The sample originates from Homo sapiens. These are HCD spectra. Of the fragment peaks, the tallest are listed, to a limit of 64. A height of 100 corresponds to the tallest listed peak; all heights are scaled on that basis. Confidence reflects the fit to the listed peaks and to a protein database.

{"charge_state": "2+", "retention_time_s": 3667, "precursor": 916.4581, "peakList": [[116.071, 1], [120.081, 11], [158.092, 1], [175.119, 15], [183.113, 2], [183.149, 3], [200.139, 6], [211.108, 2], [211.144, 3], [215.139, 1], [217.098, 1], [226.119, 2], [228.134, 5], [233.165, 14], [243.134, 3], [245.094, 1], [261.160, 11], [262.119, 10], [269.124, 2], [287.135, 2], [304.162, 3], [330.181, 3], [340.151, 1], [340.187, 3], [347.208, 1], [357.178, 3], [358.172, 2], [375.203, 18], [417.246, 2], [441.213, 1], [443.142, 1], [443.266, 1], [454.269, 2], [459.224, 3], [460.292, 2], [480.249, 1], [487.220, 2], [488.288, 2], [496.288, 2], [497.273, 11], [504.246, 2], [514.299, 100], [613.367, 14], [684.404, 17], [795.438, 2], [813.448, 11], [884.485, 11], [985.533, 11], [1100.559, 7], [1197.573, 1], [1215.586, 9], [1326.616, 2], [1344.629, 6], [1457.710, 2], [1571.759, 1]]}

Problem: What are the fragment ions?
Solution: 120.08 is immonium F, 158.09 is y1-NH3, 175.12 is y1, 183.15 is int(PL-CO), 200.14 is int(NL-CO), 211.14 is int(PL), 215.14 is int(LE-CO), 228.13 is int(NL), 233.17 is a2, 243.13 is int(LE), 261.16 is b2, 262.12 is int(FN), 287.14 is y2-NH3, 304.16 is y2, 340.19 is int(PLE), 347.21 is a3, 357.18 is int(NLE), 358.17 is b3-NH3, 375.20 is b3, 417.25 is y3, 460.29 is a4, 488.29 is b4, 496.29 is y4-H2O, 497.27 is y4-NH3, 504.25 is int(FNLE), 514.30 is y4, 613.37 is y5, 684.40 is y6, 795.44 is y7-H2O, 813.45 is y7, 884.49 is y8, 985.53 is y9, 1100.56 is y10, 1197.57 is y11-H2O, 1215.59 is y11, 1326.62 is y12-H2O, 1344.63 is y12, 1457.71 is y13, 1571.76 is y14

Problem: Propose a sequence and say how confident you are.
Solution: IFNLEDDTAEAVPLER (prob. 99%)